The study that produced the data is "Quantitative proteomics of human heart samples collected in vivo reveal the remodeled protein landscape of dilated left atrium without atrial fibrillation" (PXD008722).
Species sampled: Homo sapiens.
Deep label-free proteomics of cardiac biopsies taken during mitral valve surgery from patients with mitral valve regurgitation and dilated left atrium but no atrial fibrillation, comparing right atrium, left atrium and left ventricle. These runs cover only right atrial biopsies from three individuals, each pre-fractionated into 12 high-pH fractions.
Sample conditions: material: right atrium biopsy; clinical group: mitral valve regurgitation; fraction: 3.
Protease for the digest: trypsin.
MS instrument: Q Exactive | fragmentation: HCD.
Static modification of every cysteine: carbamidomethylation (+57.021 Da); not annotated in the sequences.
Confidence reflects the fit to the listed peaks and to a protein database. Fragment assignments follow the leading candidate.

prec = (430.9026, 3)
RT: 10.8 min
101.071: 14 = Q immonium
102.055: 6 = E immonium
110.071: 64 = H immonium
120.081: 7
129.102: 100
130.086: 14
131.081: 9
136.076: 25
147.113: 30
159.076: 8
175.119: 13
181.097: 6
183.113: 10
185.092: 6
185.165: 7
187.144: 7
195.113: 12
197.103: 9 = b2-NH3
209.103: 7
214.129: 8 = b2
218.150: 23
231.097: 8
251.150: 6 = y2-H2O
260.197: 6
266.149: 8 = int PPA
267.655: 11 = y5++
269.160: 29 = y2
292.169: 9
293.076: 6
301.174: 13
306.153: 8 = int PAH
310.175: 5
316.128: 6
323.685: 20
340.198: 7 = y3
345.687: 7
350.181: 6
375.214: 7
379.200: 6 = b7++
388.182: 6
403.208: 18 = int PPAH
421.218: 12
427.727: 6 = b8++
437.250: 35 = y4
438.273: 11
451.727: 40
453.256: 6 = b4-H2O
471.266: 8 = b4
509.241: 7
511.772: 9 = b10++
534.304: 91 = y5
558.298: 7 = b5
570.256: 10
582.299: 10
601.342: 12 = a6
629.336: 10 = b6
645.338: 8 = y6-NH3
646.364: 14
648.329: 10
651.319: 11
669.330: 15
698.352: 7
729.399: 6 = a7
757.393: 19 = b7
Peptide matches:
#1 GRKESAQPPAHL	firm
Mods: none
Formula: C55H91N19O17
Monoisotopic mass: 1289.6840 Da
Error: +1.5 ppm
Source protein: Copper chaperone for superoxide dismutase (CCS, O14618)
Protein's organism: Homo sapiens
Precursor neutral mass: 1289.686 Da
Order not shown by the fragments: G1-R2, K3-E4, H11-L12